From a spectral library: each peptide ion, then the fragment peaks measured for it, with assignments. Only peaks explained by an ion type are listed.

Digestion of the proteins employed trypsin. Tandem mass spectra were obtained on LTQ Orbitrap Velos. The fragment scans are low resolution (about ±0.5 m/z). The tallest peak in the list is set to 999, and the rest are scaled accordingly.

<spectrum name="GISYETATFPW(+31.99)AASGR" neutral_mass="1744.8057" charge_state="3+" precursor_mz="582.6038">
<data>
<Peak mz="388.86" intensity="999" assignment="y7^2"/>
<Peak mz="390.24" intensity="736" assignment="y4"/>
<Peak mz="403.27" intensity="306" assignment="b4-H2O or b8-H2O^2"/>
<Peak mz="461.34" intensity="995" assignment="y5"/>
<Peak mz="534.51" intensity="522" assignment="b10^2"/>
<Peak mz="550.21" intensity="618" assignment="b5"/>
<Peak mz="714.53" intensity="278" assignment="b13^2"/>
<Peak mz="722.49" intensity="310" assignment="b7"/>
<Peak mz="776.52" intensity="310" assignment="y7"/>
<Peak mz="786.57" intensity="237" assignment="b15^2"/>
<Peak mz="788.58" intensity="631" assignment="y14^2"/>
<Peak mz="823.46" intensity="284" assignment="b8"/>
<Peak mz="970.48" intensity="592" assignment="b9"/>
</data>
</spectrum>
How sure: 0.90